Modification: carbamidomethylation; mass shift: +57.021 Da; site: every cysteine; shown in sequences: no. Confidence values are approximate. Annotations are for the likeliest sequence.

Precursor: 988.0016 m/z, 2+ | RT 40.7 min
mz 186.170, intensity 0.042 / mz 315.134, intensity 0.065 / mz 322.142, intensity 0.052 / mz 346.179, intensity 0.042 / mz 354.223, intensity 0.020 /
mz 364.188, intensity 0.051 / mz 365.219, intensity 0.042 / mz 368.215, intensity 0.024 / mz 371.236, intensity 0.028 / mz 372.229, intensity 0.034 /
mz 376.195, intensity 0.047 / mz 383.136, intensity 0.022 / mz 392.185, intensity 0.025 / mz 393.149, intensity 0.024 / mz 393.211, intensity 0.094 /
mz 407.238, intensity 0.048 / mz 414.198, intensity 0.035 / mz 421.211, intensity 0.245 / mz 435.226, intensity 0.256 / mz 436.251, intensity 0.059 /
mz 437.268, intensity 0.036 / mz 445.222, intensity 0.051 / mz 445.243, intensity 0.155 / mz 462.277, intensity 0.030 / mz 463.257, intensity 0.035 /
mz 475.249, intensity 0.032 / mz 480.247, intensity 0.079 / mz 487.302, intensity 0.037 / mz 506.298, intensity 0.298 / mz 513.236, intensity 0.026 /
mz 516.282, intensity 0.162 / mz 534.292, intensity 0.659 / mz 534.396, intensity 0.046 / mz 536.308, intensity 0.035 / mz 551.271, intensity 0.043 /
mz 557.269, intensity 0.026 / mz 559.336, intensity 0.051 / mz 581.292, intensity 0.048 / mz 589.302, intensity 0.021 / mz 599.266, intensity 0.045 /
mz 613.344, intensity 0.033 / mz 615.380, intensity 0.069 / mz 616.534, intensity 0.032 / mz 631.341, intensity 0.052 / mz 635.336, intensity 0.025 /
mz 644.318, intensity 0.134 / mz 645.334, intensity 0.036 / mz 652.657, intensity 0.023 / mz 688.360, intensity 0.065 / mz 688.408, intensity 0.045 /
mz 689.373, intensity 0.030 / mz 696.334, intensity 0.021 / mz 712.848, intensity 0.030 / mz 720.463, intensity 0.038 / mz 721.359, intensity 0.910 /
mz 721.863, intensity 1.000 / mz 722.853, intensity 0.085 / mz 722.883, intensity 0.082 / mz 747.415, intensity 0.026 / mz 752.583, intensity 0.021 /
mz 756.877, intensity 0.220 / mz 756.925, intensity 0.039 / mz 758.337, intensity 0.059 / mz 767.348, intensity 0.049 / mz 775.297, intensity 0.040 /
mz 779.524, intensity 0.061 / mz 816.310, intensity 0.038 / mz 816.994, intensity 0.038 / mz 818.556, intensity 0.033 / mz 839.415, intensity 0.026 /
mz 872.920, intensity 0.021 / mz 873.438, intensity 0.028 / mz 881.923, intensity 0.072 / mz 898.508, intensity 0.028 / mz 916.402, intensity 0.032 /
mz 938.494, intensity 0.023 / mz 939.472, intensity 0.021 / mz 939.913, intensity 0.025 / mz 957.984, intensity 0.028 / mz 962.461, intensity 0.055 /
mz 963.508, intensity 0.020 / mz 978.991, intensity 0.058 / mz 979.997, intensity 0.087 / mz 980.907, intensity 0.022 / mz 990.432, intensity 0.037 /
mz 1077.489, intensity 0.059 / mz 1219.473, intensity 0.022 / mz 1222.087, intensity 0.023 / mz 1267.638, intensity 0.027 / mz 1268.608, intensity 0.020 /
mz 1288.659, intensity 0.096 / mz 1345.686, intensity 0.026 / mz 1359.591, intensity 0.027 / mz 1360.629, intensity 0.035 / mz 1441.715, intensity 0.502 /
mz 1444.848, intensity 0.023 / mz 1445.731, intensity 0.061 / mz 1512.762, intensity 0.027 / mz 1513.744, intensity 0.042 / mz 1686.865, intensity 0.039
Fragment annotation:
322.142,internal-SYA
346.179,internal-LSY-H2O
364.188,internal-LSY
365.219,internal-PGPL
435.226,internal-LSYA
445.243,b4-H2O
463.257,b4
480.247,internal-PGPLD
487.302,y4
506.298,a5
516.282,b5-H2O
534.292,b5
581.292,internal-PGPLDT
613.344,b6-H2O
631.341,b6
644.318,y11++
688.360,b7
712.848,y13-NH3++
721.359,y13++
721.863,y13++ M+1
756.877,y14++
872.920,y16-H2O++
881.923,y16++
898.508,b9
962.461,y8
978.991,p-H2O++
1077.489,y9
1360.629,b13
1441.715,y13
1512.762,y14
Suggested sequence: VLSYAPGPLDTDMQQLAR
Confidence in the match: 0.99
Modifications: none
Formula: C86H139N23O28S
Bond coverage: 9 of 17
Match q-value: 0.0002
Measured neutral mass: 1973.989 Da
Residues the ladder does not order: V1-L2, S3-Y4, P8-L9, T11-M13, Q15-R18

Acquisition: The origin of the sample is Ovis aries. Proteomic profiling of biodegradable small-diameter tissue-engineered vascular grafts explanted from the sheep carotid artery after long-term implantation, to find molecular signatures of graft remodelling or failure. Grafts are compared with intact contralateral carotid arteries from the same animals. Digestion of the proteins employed trypsin. The peptides were measured on timsTOF Pro.